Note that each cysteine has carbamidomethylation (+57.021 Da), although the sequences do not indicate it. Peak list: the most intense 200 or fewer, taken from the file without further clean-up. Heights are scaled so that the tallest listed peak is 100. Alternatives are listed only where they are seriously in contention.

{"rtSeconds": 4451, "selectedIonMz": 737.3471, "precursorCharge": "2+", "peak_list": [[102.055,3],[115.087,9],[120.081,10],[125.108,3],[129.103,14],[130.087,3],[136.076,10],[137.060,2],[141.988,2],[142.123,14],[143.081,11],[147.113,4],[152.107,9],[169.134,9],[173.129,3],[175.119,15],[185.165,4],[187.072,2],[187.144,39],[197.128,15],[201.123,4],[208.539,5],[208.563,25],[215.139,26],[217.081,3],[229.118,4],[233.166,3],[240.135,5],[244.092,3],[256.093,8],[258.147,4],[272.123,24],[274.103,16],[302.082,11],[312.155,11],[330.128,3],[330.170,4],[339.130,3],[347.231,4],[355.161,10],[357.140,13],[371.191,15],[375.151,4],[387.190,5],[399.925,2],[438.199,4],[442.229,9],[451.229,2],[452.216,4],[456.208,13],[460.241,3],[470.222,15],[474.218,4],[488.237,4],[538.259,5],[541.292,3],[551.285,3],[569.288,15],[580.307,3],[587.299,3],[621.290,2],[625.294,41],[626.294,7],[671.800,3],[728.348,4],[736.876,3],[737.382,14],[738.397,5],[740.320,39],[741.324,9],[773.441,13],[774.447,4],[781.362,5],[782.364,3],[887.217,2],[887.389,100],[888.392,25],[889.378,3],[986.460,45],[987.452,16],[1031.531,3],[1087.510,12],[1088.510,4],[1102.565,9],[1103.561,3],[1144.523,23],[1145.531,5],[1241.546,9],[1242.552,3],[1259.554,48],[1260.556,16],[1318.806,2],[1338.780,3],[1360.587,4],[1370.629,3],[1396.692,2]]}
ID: LTDGTVFDSSFER [firm, 99%]
PTMs: none
Formula: C64H96N16O24
Calculated mass: 1472.6783 Da
Error: +0.9 ppm
Explained intensity: 63%
Neutral mass: 1472.680 Da
Order taken from the database: F11-E12
What each peak is:
imm(E): 102.055
imm(F): 120.081
internal TV-CO: 173.129
y1: 175.119
a2: 187.144
b2-H2O: 197.128
internal TV: 201.123
b2: 215.139
internal TD: 217.081
internal GTV-H2O: 240.135
internal TDG-H2O: 256.093
internal GTV: 258.147
internal TDG: 274.103
b3-H2O: 312.155
b3: 330.170
internal TDGT: 375.151
b4: 387.190
y3: 451.229
a5: 460.241
b5-H2O: 470.222
b5: 488.237
y4: 538.259
b6-H2O: 569.288
b6: 587.299
y5: 625.294
y5 isotope: 626.294
y12-H2O 2+: 671.800
prec-H2O 2+: 728.348
y6: 740.320
y6 isotope: 741.324
y7: 887.389
y7 isotope: 888.392
y8: 986.460
y9: 1087.510
y9 isotope: 1088.510
y10: 1144.523
y10 isotope: 1145.531
y11-H2O: 1241.546
y11-H2O isotope: 1242.552
y11: 1259.554
y11 isotope: 1260.556
y12: 1360.587

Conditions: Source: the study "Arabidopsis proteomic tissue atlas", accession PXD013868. Sample: Arabidopsis thaliana. Sample conditions: strain: Columbia-0; genotype: wild type. Enzyme used for proteolysis: trypsin. Mass spectrometer Q Exactive HF, fragmentation HCD.